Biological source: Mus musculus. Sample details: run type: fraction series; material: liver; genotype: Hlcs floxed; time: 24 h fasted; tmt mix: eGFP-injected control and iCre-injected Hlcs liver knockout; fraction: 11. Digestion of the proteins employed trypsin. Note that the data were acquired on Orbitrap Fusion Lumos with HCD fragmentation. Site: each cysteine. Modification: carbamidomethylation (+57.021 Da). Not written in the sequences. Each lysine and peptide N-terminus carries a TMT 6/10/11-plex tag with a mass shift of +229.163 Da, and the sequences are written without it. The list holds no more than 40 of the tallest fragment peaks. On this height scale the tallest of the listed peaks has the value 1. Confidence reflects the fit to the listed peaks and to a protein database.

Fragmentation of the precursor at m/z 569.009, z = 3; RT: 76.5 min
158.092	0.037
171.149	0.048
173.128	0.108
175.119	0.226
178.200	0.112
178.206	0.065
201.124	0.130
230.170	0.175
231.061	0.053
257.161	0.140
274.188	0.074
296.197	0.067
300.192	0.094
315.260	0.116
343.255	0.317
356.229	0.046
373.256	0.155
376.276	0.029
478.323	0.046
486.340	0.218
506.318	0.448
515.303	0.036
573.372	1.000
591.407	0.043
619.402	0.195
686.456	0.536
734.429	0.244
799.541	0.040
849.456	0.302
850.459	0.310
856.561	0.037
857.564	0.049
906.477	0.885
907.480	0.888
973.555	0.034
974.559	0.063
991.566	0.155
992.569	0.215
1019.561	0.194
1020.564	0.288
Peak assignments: 175.119 (y1) | 274.188 (y2) | 373.256 (y3) | 486.340 (y4) | 573.372 (y5) | 686.456 (y6) | 799.541 (y7) | 856.561 (y8) | 343.255 (b1) | 506.318 (b2) | 619.402 (b3) | 734.429 (b4) | 849.456 (b5) | 906.477 (b6) | 1019.561 (b7) | 158.092 (y1-NH3) | 257.161 (y2-NH3) | 356.229 (y3-NH3) | 315.260 (a1) | 478.323 (a2) | 591.407 (a3) | 991.566 (a7) | 173.128 (internal IS-CO) | 201.124 (internal IS) | 231.061 (internal DD) | 300.192 (internal SLV) | 230.170 (intact tag) | 850.459 (b5 isotope) | 907.480 (b6 isotope)
Suggested sequence: IYIDDGLISLVVR
Match confidence: 99%
Chemical formula: C76[13C]4H134N17[15N]O22
Matched intensity: 88%
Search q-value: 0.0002
From protein: Pyruvate kinase PKLR (Pklr, P53657)
Protein positions: 217-229
Protein's organism: Mus musculus
Measured neutral mass: 1704.005 Da
Stretches of unproven order: none